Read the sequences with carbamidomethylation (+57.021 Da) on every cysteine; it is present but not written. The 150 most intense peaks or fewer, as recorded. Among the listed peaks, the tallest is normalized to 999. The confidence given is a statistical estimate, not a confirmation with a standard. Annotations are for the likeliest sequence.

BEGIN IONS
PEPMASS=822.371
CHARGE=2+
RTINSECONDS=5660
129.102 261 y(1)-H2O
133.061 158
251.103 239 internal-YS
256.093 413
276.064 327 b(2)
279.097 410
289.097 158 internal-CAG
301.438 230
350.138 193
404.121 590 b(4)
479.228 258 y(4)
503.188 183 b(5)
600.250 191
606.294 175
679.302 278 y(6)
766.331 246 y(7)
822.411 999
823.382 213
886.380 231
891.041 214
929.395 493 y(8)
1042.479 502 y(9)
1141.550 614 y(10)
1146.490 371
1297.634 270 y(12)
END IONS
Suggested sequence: DCAGVVLYSAECATK
Estimated probability: 99%
Chemical formula: C68H110N18O25S2
Monoisotopic mass: 1642.7331 Da
Explained intensity: 54%
Backbone bonds with an ion: 9 of 14
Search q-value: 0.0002
Stretches of unproven order: D1-C2, A10-E11, C12-K15

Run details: Sample species: Sus scrofa domesticus. Peptides were generated by digestion with trypsin. Run on Q Exactive HF, fragmented with HCD.